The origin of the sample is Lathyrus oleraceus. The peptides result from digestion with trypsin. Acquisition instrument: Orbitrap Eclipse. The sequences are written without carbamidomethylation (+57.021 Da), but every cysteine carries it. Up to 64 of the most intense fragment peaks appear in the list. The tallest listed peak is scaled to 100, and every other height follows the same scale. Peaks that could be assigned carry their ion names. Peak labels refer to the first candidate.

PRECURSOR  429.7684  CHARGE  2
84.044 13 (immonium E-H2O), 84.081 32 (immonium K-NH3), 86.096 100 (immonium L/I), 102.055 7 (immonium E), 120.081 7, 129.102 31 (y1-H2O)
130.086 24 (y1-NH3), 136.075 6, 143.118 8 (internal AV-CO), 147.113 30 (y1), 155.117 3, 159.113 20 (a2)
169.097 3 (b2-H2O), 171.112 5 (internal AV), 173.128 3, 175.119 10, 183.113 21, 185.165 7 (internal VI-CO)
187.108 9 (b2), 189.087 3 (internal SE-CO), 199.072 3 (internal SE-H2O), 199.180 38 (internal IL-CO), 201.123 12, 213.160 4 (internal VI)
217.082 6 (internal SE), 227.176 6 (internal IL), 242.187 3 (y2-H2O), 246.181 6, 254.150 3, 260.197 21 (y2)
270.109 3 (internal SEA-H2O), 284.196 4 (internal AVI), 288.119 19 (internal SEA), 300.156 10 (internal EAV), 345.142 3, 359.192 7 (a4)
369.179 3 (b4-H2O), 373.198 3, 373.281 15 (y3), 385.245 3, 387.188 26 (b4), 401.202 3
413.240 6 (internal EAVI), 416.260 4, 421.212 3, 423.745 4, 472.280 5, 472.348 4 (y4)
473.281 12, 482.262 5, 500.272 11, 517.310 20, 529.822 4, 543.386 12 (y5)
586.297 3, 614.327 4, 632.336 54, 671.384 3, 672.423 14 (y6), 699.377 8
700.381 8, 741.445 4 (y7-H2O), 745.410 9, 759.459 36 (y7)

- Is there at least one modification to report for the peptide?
  No modification to report.

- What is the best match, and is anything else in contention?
  #1 VSEAVILK	99%

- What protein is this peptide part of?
  Bifunctional aspartokinase/homoserine dehydrogenase 1 (KIW84_071920, A0A9D4ZWH6, Pisum sativum), residues 325 to 332.

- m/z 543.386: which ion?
  The peak at m/z 543.386 is the ion y5, which here means the last 5 residues (AVILK), charge 1+.